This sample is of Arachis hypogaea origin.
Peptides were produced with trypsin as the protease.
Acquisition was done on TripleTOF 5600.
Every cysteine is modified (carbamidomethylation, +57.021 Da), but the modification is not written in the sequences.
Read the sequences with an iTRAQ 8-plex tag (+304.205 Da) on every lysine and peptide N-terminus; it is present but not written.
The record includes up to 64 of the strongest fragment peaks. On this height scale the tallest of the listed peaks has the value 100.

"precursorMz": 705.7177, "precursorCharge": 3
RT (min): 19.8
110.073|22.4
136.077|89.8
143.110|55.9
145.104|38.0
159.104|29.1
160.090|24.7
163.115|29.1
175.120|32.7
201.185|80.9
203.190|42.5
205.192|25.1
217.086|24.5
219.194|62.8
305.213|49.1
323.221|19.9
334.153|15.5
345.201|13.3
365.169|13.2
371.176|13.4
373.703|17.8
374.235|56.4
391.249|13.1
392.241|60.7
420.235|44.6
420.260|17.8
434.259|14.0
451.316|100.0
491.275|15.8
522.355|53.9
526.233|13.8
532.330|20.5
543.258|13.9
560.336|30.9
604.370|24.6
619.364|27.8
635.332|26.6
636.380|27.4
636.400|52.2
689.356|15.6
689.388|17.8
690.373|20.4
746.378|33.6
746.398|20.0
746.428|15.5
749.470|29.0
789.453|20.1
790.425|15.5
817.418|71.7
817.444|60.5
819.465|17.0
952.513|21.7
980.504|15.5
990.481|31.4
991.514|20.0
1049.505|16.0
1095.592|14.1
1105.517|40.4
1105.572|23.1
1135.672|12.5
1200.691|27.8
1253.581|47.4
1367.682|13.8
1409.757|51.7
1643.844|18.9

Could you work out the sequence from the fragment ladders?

The precursor's neutral mass is 2114.131 Da, given m/z 705.7177 and charge 3+.

Take water plus a proton (19.018) as the start and read the y series from the C-terminus:
y1 451.316: +432.298 = K(+304.21)
y2 522.355: +71.039 = A
y3 636.400: +114.045 = N
y4 749.470: +113.070 = L/I
Step from the last y ion to MH+: 1365.67 = a gap, left open

b series, reading in from the N-terminus, initial value a proton (1.007):
b1 392.241: +391.234 = S with the terminal +304.21
b3 560.336: +168.095 = a gap that may be A + P (this step gives no order)
b4 689.388: +129.052 = E
b5 746.398: +57.010 = G
b6 817.444: +71.046 = A
b7 980.504: +163.060 = Y
b? 1253.581: +273.077 = a gap, left open

Across the two ladders, b 1253.581 to the complement of y 749.470: 113.09 = L/I

Result: S[168.095]EGAY[273.077]LLNAK, incomplete where a mass is shown. Leu and Ile weigh the same, so both are written L.

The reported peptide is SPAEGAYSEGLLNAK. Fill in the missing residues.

Gap 168.095 -> PA (168.090)
Gap 273.077 -> SEG (273.096)
Total: 2114.147 Da calculated, 2114.131 Da from the precursor.

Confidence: 0.99
What each peak is: 451.32 [y_1], 522.36 [y_2], 636.40 [y_3], 749.47 [y_4], 1135.67 [y_8], 392.24 [b_1], 560.34 [b_3], 689.39 [b_4], 746.40 [b_5], 817.44 [b_6], 980.50 [b_7], 1253.58 [b_10], 619.36 [y_3-NH3], 1409.76 [y_11-NH3], 1049.51 [b_8-H2O], 532.33 [a_3], 136.08 [imm(Y)], 305.21 [tag ion]